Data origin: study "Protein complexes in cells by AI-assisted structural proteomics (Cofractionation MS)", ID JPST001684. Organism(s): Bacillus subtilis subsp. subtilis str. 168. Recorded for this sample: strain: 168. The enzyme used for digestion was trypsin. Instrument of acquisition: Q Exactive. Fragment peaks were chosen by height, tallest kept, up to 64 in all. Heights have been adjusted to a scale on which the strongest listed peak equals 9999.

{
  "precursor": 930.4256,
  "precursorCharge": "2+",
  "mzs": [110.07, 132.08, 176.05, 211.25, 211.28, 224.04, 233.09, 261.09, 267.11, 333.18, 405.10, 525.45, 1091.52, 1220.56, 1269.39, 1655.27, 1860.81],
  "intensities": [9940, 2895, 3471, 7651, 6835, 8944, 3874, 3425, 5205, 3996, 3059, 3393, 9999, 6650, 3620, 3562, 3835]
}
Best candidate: EMLEHELEASQTEGTR - 60%; something unlisted - 40%
Observed mass: 1858.837 Da
Fragment assignments: immonium H (110.07) | a2 (233.09) | b2 (261.09) | y10 (1091.52) | y11 (1220.56)